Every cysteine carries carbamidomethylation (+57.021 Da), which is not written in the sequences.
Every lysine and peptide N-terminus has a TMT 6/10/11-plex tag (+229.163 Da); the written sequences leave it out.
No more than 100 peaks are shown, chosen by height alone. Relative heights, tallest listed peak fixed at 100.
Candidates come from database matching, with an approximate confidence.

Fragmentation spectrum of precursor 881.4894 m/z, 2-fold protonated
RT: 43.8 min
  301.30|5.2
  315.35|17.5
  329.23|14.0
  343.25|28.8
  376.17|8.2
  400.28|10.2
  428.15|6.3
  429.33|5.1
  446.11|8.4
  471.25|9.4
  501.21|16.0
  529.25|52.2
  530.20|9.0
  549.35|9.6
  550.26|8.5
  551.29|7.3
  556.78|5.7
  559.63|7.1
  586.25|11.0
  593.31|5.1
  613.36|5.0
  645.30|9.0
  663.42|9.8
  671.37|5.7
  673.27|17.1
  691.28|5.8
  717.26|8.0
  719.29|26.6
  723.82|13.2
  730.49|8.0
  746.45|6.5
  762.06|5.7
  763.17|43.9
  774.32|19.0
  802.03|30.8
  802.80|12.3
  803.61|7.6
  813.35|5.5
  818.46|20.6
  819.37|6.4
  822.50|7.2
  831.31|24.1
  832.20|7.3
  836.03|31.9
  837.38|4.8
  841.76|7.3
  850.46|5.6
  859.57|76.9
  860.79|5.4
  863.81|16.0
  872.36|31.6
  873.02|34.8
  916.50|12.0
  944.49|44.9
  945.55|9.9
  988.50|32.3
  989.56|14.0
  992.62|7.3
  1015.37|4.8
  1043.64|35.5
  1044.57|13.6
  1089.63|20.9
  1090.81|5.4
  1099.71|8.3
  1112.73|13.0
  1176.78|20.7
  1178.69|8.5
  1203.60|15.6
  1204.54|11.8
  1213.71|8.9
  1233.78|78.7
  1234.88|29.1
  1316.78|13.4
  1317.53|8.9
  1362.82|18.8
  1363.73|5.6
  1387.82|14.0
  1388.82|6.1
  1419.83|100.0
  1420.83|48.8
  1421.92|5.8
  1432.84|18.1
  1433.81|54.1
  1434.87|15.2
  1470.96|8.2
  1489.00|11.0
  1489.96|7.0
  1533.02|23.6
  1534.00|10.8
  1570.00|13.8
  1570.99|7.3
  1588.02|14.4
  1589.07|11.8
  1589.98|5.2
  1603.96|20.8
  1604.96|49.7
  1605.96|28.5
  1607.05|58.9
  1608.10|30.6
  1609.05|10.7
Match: IGEGSTGIVCIATVR
Posterior probability: 99%
Error: -0.9 ppm | Matched intensity: 50% | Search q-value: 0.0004 | Species: Homo sapiens | Neutral mass: 1760.964 Da
Peaks accounted for: 315.35 is a_1; 343.25 is b_1; 400.28 is b_2; 428.15 is y_4-H2O; 446.11 is y_4; 501.21 is a_3; 529.25 is b_3; 530.20 is b_3 iso1; 586.25 is b_4; 645.30 is a_5; 673.27 is b_5; 719.29 is y_6; 746.45 is a_6; 774.32 is b_6; 813.35 is b_7-H2O; 818.46 is y_7; 819.37 is y_7 iso1; 831.31 is b_7; 832.20 is b_7 iso1; 872.36 is prec-H2O++; 944.49 is b_8; 945.55 is b_8 iso1; 988.50 is y_9; 989.56 is y_9 iso1; 1043.64 is b_9; 1044.57 is b_9 iso1; 1089.63 is y_10; 1090.81 is y_10 iso1; 1176.78 is y_11; 1203.60 is b_10; 1204.54 is b_10 iso1; 1233.78 is y_12; 1234.88 is y_12 iso1; 1316.78 is b_11; 1362.82 is y_13; 1363.73 is y_13 iso1; 1387.82 is b_12; 1388.82 is b_12 iso1; 1419.83 is y_14; 1420.83 is y_14 iso1; 1588.02 is b_14; 1589.07 is b_14 iso1

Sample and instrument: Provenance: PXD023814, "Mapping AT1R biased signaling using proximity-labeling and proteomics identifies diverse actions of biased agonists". Sample from Homo sapiens. Sample conditions: material: cells (streptavidin-enriched proximity-labeled proteins); genotype: doxycycline-inducible AT1R-APEX overexpression; extract: biotin-streptavidin enrichment; method: TMT multiplexed labeling, Orbitrap. The digesting enzyme was trypsin. Ion dissociation was performed by CID. Fragments were measured at unit resolution, so match them within 0.5 m/z.